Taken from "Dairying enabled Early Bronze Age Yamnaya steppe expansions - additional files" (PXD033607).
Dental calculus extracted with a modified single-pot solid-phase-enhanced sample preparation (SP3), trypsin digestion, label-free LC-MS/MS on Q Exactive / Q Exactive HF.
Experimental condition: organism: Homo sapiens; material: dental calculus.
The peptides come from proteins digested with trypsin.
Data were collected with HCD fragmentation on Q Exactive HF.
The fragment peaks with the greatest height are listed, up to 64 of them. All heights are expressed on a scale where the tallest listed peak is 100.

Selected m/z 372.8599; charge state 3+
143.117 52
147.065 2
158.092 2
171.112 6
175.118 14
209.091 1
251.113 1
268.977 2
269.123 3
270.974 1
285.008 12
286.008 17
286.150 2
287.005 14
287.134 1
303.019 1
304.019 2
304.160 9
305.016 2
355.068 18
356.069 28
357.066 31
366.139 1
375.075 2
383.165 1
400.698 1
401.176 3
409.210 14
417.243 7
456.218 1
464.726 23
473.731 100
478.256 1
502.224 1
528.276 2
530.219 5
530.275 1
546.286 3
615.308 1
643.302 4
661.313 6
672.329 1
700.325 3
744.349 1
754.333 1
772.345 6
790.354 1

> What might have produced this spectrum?
GIQ[+0.9840]RDEIER
Reliability: 99%

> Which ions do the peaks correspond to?
143.12 [a2+], 158.09 [y1-NH3+], 171.11 [b2+], 175.12 [y1+], 286.15 [y2-H2O+], 287.13 [y2-NH3+], 304.16 [y2+], 400.70 [y6-NH3++], 401.18 [internal Q[+0.9840]RD], 409.21 [y6++], 417.24 [y3+], 464.73 [y7-H2O++], 473.73 [y7++], 528.28 [y4-H2O+], 530.22 [internal Q[+0.9840]RDE], 530.28 [y8++], 546.29 [y4+], 643.30 [y5-H2O+], 661.31 [y5+], 672.33 [a6+], 700.33 [b6+]

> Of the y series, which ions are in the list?
y1, y2, y3, y4, y5, y6, y7 and y8.

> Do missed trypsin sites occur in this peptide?
1 left uncut: after R4.